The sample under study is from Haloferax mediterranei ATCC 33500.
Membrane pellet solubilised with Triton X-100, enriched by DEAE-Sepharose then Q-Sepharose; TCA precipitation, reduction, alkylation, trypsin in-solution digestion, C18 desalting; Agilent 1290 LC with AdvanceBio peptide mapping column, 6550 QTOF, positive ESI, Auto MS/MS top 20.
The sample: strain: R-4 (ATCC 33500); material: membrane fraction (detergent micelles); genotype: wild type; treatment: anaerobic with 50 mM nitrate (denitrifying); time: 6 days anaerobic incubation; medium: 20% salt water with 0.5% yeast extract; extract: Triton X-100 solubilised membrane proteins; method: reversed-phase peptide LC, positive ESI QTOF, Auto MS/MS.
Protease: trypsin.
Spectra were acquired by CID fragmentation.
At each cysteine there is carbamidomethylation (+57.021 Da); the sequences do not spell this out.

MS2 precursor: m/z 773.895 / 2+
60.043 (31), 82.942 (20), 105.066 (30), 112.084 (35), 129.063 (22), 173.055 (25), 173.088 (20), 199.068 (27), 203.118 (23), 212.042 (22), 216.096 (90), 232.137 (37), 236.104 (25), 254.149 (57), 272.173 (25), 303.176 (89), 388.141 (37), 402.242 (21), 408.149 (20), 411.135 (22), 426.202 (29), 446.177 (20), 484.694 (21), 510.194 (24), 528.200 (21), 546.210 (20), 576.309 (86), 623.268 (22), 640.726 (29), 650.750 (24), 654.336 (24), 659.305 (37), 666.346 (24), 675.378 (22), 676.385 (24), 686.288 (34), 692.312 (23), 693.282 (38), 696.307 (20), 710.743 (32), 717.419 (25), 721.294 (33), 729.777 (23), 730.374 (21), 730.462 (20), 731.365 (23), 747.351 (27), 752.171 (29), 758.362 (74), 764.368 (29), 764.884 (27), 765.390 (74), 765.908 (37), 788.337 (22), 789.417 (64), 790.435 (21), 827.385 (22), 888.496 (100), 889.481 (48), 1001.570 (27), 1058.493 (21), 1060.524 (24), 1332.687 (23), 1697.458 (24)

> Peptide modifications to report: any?
No.

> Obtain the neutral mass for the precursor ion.
M = (m/z − 1.00728) × 2 = 1545.775 Da.

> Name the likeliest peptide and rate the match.
SQGDGTIVNVSSVAGR
Probability: 99%

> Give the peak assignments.
- 232.14: y2
- 303.18: y3
- 402.24: y4
- 576.31: y6
- 675.38: y7
- 789.42: y8
- 888.50: y9
- 1001.57: y10
- 666.35: y14(2+)
- 730.37: y15(2+)
- 216.10: b2
- 388.14: b4
- 546.21: b6
- 659.31: b7
- 758.36: b8
- 1058.49: b11
- 199.07: b2-17
- 528.20: b6-18
- 60.04: a1
- 764.88: prec-18(2+)
- 765.39: prec-17(2+)
- 173.06: internal GD